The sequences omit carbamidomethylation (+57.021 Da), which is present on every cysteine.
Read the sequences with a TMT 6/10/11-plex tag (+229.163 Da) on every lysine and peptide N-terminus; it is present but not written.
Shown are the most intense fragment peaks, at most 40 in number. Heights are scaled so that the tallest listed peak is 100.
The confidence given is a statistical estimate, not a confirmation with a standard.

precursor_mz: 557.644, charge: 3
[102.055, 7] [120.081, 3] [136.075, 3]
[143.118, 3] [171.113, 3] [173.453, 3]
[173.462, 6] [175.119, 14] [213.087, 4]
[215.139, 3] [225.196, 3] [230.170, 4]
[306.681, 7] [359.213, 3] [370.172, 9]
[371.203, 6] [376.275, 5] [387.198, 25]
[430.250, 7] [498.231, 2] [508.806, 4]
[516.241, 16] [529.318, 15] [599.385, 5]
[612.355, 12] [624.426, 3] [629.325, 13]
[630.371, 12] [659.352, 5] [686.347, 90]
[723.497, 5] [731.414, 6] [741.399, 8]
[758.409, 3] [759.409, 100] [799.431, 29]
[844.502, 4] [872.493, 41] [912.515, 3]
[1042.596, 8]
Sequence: EAVTEILGIEPDR 99%
Molecular formula: C70[13C]4H124N17[15N]O25; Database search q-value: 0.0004; Protein: Translin (TSN, Q15631); Organism: Homo sapiens; Observed mass: 1669.910 Da
Fragment annotation: 102.055 -> imm E | 143.118 -> int(AV-CO) | 171.113 -> int(AV) | 175.119 -> y1 | 213.087 -> int(PD) | 230.170 -> whole tag | 359.213 -> b1 | 370.172 -> y3-NH3 | 387.198 -> y3 | 430.250 -> b2 | 498.231 -> y4-H2O | 516.241 -> y4 | 529.318 -> b3 | 612.355 -> b4-H2O | 629.325 -> y5 | 630.371 -> b4 | 686.347 -> y6 | 731.414 -> a5 | 741.399 -> b5-H2O | 759.409 -> b5 | 799.431 -> y7 | 844.502 -> a6 | 872.493 -> b6 | 912.515 -> y8 | 1042.596 -> b8

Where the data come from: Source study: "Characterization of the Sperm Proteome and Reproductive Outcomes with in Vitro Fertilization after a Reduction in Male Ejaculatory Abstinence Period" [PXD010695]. In terms of species, the sample is from Homo sapiens. The sample: material: sperm from semen; clinical group: normal. Proteins were proteolysed with trypsin. The spectra come from Orbitrap Fusion, and fragmentation was by HCD.